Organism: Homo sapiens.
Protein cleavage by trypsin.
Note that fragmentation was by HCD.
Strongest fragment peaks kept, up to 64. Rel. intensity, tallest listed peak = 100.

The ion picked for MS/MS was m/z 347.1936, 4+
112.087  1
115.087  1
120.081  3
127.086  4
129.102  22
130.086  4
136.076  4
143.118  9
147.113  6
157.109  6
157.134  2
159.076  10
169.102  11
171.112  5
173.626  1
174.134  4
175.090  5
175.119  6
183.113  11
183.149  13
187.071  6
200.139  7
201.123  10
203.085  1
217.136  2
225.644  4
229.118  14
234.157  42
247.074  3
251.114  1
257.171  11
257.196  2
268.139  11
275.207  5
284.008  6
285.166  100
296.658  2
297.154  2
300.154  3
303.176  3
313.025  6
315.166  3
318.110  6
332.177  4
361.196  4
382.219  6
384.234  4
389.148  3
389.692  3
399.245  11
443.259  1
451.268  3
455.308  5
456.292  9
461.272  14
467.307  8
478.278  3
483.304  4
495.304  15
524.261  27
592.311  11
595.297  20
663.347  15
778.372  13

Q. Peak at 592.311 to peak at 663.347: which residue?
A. Observed 71.036, residue mass 71.037, matched to alanine (A).

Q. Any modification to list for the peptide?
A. No modification to report.

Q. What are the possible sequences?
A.
1. RQPILDAMDAKK, 0.99

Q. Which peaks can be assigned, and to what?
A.
  147.113 y1
  275.207 y2
  173.626 y3^2+
  461.272 y4
  592.311 y5
  296.658 y5^2+
  663.347 y6
  332.177 y6^2+
  778.372 y7
  389.692 y7^2+
  285.166 b2
  382.219 b3
  495.304 b4
  129.102 y1-H2O
  130.086 y1-NH3
  257.196 y2-H2O
  443.259 y4-H2O
  268.139 b2-NH3
  478.278 b4-NH3
  257.171 a2
  467.307 a4
  159.076 DA-CO internal
  175.090 AM-CO internal
  187.071 DA internal
  200.139 AK internal
  201.123 LD-CO internal
  203.085 AM internal
  229.118 LD internal
  247.074 MD internal
  300.154 LDA internal
  315.166 DAK internal
  318.110 DAM internal
  389.148 AMDA internal
  112.087 immonium R-NH3

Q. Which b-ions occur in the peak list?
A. b2, b3 and b4.

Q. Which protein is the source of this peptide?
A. Serine/threonine-protein kinase 3 (STK3, Q13188), residues 474 to 485.